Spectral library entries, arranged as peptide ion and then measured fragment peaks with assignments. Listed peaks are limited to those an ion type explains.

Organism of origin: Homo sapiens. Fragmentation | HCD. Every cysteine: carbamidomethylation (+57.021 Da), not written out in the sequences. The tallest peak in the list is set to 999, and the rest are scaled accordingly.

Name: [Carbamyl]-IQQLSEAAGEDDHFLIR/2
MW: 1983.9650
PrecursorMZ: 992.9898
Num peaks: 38
242.149 196 internal QL
257.124 482 internal QQ
285.155 475 b2+
288.202 126 y2+
370.208 370 internal QQL
396.188 90 b3-NH3+
401.286 166 y3+
413.213 774 b3+
458.220 84 internal QLSE
509.268 52 b4-NH3+
526.297 690 b4+
548.355 155 y4+
595.321 94 b5-H2O+
613.330 117 b5+
622.300 61 y11++
685.413 358 y5+
724.362 132 b6-H2O+
730.342 115 y13++
786.884 84 y14++
800.442 189 y6+
813.408 88 b7+
841.905 61 y15-H2O++
842.404 126 y15-NH3++
850.911 123 y15++
897.424 122 b16-NH3++
905.938 149 b16++
906.433 406 y16-NH3++
914.946 174 y16++
1044.508 114 y8+
1101.530 866 y9+
1172.566 675 y10+
1243.606 581 y11+
1354.638 61 y12-H2O+
1372.646 324 y12+
1441.662 88 y13-H2O+
1459.678 999 y13+
1572.763 327 y14+
1700.820 108 y15+
Estimated confidence: 99%

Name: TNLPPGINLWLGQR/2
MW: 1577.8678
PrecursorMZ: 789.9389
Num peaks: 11
175.119 94 y1+
216.098 999 b2+
329.182 124 b3+
473.284 113 y4+
625.854 599 y11++
659.361 94 y5+
886.494 251 y7+
1153.646 325 y10+
1154.648 372 y10+ isotope
1250.703 349 y11+
1251.699 486 y11+ isotope
Estimated confidence: 99%

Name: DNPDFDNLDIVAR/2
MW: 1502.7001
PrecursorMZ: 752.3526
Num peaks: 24
175.119 386 y1+
185.092 78 internal PD-CO
201.123 86 internal LD-CO
213.087 436 internal PD
229.118 214 internal LD
230.077 213 b2+
246.155 238 y2+
310.101 83 b3-NH3+
327.130 60 b3+
345.224 271 y3+
425.129 72 b4-NH3+
458.310 208 y4+
475.182 195 internal PDFD
572.198 94 b5-NH3+
573.334 446 y5+
629.312 160 y11-NH3++
637.821 999 y11++
686.423 187 y6+
743.850 60 prec-NH3++
800.464 369 y7+
915.492 582 y8+
1062.558 553 y9+
1177.592 336 y10+
1274.643 339 y11+
Estimated confidence: 90%